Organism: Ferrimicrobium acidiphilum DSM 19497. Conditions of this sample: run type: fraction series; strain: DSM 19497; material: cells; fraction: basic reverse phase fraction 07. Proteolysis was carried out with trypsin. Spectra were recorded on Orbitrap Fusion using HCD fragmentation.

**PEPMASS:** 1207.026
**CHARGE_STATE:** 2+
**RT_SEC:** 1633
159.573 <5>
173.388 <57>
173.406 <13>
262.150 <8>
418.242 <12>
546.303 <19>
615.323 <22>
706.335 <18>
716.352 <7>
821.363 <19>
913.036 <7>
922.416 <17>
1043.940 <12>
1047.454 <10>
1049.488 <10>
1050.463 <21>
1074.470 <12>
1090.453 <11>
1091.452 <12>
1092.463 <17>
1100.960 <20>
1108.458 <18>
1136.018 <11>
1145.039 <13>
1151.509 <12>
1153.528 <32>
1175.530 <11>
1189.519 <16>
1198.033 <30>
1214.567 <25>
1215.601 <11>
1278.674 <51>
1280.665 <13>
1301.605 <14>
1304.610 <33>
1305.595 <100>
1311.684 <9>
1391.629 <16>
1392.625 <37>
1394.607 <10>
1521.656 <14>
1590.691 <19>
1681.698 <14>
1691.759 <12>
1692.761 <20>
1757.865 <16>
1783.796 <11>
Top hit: no reliable match
Neutral mass: 2412.037 Da